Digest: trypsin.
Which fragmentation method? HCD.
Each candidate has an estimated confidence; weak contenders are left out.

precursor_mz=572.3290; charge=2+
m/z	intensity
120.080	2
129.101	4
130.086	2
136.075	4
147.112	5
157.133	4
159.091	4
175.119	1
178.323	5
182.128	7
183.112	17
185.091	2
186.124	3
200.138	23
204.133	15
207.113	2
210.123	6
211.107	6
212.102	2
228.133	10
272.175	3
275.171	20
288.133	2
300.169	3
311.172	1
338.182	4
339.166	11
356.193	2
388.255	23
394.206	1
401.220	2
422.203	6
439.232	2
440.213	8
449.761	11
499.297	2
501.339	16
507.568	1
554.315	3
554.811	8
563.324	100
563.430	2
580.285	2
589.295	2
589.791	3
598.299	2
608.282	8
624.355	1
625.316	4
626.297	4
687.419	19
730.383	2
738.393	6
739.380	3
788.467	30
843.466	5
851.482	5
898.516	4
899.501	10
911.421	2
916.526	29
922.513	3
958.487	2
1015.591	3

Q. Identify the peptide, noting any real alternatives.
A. QVQTWILAGK [0.99]

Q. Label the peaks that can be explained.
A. 147.112 (y1), 204.133 (y2), 275.171 (y3), 388.255 (y4), 501.339 (y5), 687.419 (y6), 788.467 (y7), 916.526 (y8), 1015.591 (y9), 228.133 (b2), 356.193 (b3), 129.101 (y1-H2O), 130.086 (y1-NH3), 186.124 (y2-H2O), 898.516 (y8-H2O), 899.501 (y8-NH3), 449.761 (y8-H2O++), 499.297 (y9-H2O++), 210.123 (b2-H2O), 211.107 (b2-NH3), 338.182 (b3-H2O), 339.166 (b3-NH3), 439.232 (b4-H2O), 440.213 (b4-NH3), 626.297 (b5-NH3), 738.393 (b6-H2O), 739.380 (b6-NH3), 851.482 (b7-H2O), 922.513 (b8-H2O), 200.138 (a2), 563.324 (precursor-H2O++), 272.175 (int(WI-CO)), 288.133 (int(TW)), 300.169 (int(WI)), 401.220 (int(TWI)), 159.091 (immonium W)

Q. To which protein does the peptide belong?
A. RHTO0S03e01244g1_1 (RHTO0S_03e01244g, A0A061AKA5, Rhodotorula toruloides), residues 71 to 80; number of other genes with the same peptide: 2.

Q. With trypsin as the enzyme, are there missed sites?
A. No site was missed.

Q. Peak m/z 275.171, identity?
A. mz=275.171; ion=y3; description=the last 3 residues (AGK), charge 1+